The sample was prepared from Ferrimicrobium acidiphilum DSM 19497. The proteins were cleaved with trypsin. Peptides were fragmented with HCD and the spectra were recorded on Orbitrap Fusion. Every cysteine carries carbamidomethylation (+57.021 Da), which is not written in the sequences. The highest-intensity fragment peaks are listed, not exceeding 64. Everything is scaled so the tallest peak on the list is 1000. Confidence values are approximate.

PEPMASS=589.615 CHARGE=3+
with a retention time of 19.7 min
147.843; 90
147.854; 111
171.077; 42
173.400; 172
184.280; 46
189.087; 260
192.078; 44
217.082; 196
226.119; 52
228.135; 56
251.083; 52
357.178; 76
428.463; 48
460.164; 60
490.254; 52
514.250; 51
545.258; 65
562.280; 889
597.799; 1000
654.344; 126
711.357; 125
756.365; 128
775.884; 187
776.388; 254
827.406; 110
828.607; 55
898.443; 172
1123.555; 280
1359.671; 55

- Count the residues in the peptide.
  16 residues.

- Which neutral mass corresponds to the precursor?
  Using (m/z − 1.00728) × 3, the mass is 1765.823 Da.

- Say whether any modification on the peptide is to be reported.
  None to report.

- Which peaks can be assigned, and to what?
  189.087 a2+, 217.082 b2+, 226.119 internal PQ, 228.135 internal NI, 357.178 internal ENI, 460.164 b4+, 490.254 y4+, 562.280 y10++, 597.799 y11++, 654.344 y12++, 711.357 y13++, 756.365 y6+, 775.884 y14++, 776.388 y14++ iso1, 827.406 y7+, 898.443 y8+, 1123.555 y10+

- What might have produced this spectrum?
  1) SEENIAPQAAHEEVSR	0.99

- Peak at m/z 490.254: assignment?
  m/z 490.254 = y4+; the last 4 residues (EVSR), charge 1+.

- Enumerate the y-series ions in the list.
  y4, y6, y7, y8, y10, y11, y12, y13 and y14.

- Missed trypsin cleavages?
  The peptide contains none.